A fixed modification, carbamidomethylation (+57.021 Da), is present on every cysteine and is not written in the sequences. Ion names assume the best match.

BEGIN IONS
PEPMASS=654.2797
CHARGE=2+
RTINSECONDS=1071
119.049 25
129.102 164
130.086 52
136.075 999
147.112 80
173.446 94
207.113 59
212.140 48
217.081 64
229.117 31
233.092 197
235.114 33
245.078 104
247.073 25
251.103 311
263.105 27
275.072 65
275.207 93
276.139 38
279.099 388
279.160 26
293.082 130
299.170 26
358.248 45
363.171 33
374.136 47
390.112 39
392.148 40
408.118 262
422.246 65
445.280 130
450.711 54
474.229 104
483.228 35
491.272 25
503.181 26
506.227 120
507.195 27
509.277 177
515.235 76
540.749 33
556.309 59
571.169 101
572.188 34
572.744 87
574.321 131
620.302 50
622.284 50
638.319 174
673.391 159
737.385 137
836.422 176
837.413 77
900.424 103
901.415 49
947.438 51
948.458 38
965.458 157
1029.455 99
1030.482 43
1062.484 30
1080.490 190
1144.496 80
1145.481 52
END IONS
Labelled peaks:
  147.112 y1 +K
  275.207 y2 +K
  422.246 y3 +M[Oxidation]
  509.277 y4 +S
  638.319 y5 +E
  737.385 y6 +V
  900.424 y7 +M[Dioxidation]
  450.711 y7^2
  1029.455 y8 +E
  515.235 y8^2
  1144.496 y9 +D
  572.744 y9^2
  279.099 b2 +YD
  571.169 b4 +EM[Dioxidation]
  129.102 y1-18
  130.086 y1-17
  445.280 y4-64
  491.272 y4-18
  574.321 y5-64
  620.302 y5-18
  673.391 y6-64
  836.422 y7-64
  965.458 y8-64
  506.227 y8-18^2
  1080.490 y9-64
  540.749 y9-64^2
  251.103 a2
  217.081 int ES
  229.117 int VE
  245.078 int DE
  263.105 int M[Dioxidation]V
  275.072 int EM[Dioxidation]-18
  276.139 int M[Oxidation]K
  293.082 int EM[Dioxidation]
  363.171 int SM[Oxidation]K
  374.136 int EM[Dioxidation]V-18
  392.148 int EM[Dioxidation]V
  136.075 immonium Y
Likeliest peptide: YDEM[Dioxidation]VESM[Oxidation]KK
Match confidence: 0.90
Mods: dioxidation on M4 and oxidation on M8
Monoisotopic mass: 1306.5421 Da
Explained intensity: 76%
Backbone bonds with an ion: 9 of 9
Order not shown by the fragments: none

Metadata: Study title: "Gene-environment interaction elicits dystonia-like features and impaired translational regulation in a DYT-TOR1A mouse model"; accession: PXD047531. The sample analysed here came from Mus musculus. Sample details: material: cerebral cortex; treatment: naive (no nerve injury); fraction: 5. The digesting enzyme was trypsin. Acquisition: HCD on Orbitrap Fusion.